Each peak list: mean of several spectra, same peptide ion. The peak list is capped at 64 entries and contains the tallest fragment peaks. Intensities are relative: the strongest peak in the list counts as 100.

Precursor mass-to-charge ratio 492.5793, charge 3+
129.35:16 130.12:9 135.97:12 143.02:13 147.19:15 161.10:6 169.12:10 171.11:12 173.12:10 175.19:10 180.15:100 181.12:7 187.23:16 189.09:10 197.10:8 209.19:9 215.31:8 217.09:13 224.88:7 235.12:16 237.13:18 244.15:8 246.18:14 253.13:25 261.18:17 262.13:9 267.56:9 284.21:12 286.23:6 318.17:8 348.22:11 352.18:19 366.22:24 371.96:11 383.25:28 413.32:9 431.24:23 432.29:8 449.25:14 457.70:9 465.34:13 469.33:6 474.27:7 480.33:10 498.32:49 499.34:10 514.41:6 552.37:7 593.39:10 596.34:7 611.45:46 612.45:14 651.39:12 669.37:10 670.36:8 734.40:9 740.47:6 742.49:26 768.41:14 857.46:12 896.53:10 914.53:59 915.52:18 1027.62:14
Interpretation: LM(+15.99)STIGDMIDHVK
Confidence in the match: 0.99
Elemental formula: C62H106N16O21S2 | Order not fixed by the main ion series: L1-M2
Ion assignments:
ion	m/z
y1	147.19
b2-17	244.15
y2	246.18
b2	261.18
b3	348.22
y6^2	371.96
y3	383.25
b4-18	431.24
b4-18 M+1	432.29
b4	449.25
y8^2	457.70
y4-18	480.33
y4	498.32
y4 M+1	499.34
y9^2	514.41
y5-18	593.39
y5	611.45
y5 M+1	612.45
b7	734.40
y6	742.49
y7	857.46
y8-18	896.53
y8	914.53
y8 M+1	915.52
y9	1027.62

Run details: This one is from Zea mays. Ion dissociation was performed by HCD. Fragment m/z values are accurate only to about 0.5.